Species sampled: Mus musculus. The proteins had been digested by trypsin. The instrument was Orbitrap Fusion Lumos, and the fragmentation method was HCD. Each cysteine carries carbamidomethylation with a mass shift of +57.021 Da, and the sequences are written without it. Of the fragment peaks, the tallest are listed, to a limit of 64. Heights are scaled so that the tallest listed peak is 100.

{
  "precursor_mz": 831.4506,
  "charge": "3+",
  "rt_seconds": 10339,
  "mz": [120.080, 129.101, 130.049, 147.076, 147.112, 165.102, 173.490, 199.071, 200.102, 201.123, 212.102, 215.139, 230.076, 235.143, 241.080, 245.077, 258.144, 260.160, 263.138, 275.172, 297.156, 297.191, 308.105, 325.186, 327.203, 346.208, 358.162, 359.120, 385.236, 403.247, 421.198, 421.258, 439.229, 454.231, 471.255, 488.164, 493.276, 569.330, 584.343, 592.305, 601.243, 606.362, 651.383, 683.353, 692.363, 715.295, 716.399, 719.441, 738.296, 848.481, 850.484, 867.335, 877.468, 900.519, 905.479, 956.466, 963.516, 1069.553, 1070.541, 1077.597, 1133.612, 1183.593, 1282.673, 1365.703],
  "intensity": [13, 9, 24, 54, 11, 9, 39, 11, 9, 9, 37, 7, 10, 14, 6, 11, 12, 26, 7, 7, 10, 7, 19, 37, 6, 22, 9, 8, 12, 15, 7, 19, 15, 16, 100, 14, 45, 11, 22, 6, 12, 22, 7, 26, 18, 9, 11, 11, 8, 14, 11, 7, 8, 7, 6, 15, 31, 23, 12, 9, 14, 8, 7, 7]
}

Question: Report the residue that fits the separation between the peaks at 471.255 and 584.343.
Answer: Subtraction gives 113.088, which matches the residue mass of leucine or isoleucine (L/I) (113.084).

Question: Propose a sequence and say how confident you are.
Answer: NDEELNKLLGGVTIAQGGVLPNIQ (prob. 99%)

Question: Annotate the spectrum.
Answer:
| m/z | ion |
|---|---|
| 471.255 | y4 |
| 147.076 | y1 |
| 325.186 | LPN internal |
| 260.160 | y2 |
| 683.353 | b13-H2O^2 |
| 130.049 | y1-NH3 |
| 1069.553 | b9 |
| 584.343 | y5 |
| 692.363 | b13^2 |
| 454.231 | y4-NH3 |
| 956.466 | b8 |
| 488.164 | b4 |
| 601.243 | b5 |
| 258.144 | GVT internal |
| 230.076 | b2 |
| 715.295 | b6 |
| 1183.593 | b11 |
| 359.120 | b3 |
| 1365.703 | b13-H2O |
| 1282.673 | b12 |
| 592.305 | b11^2 |
| 327.203 | LGGV internal |
| 905.479 | b18^2 |

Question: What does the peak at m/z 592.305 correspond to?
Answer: m/z 592.305 is b11^2: the first 11 residues (NDEELNKLLGG), charge 2+.

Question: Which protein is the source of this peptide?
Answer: Histone H2AX (H2ax, P27661), residues 90 to 113; the same sequence is also encoded elsewhere (other genes: 1).

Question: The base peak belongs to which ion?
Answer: The peak at m/z 471.255 is y4: the last 4 residues (PNIQ), charge 1+.

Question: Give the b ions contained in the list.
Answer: b2, b3, b4, b5, b6, b8, b9, b11, b12, b13 and b18.